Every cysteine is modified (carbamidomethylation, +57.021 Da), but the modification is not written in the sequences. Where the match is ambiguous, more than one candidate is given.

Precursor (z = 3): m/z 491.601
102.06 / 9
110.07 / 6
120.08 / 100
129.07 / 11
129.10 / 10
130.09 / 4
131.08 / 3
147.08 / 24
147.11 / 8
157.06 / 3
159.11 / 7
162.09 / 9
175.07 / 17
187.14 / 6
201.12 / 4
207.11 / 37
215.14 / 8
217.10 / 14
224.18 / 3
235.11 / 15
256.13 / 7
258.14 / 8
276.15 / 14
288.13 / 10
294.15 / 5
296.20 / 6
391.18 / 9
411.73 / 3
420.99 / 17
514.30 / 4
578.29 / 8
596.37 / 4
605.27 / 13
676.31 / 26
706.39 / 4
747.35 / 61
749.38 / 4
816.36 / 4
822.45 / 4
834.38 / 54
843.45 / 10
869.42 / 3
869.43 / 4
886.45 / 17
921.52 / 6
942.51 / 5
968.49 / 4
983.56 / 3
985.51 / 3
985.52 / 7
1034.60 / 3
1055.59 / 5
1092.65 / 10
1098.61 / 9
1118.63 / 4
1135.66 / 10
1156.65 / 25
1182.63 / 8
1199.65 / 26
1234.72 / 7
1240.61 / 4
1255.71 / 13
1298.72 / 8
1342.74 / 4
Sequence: SSVTLVHK[Carbamyl]GNIM[Oxidation]K, probability 0.90
Calculated monoisotopic mass: 1471.7817 Da | Matched intensity: 28% | Bond coverage: 8 of 12 | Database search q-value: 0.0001 | Taxon: Pseudomonas aeruginosa | Observed mass: 1471.781 Da | Stretches of unproven order: H7-K8, G9-I11
Marked peaks:
| m/z | ion |
|---|---|
| 110.07 | imm. H |
| 129.10 | y1-H2O |
| 130.09 | y1-NH3 |
| 147.08 | a2 |
| 147.11 | y1 |
| 157.06 | b2-H2O |
| 175.07 | b2 |
| 256.13 | b3-H2O |
| 294.15 | y2 |
| 514.30 | y5-CH4SO |
| 578.29 | y5 |
| 706.39 | b7-H2O |
| 822.45 | y7-CH4SO |
| 869.43 | y7-NH3 |
| 886.45 | y7 |
| 921.52 | y8-CH4SO |
| 968.49 | y8-NH3 |
| 985.52 | y8 |
| 1034.60 | y9-CH4SO |
| 1098.61 | y9 |
| 1135.66 | y10-CH4SO |
| 1182.63 | y10-NH3 |
| 1199.65 | y10 |
| 1234.72 | y11-CH4SO |
| 1298.72 | y11 |

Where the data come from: The sample comes from Pseudomonas aeruginosa BWHPSA046. Conditions of this sample: strain: PAO1; material: total cell lysate; extract: streptavidin enrichment of desthiobiotin-clicked proteins. Protein digestion was performed with trypsin. Source instrument: Q Exactive Plus. Fragment peaks have been charge-reduced to 1+ wherever their charge could be determined.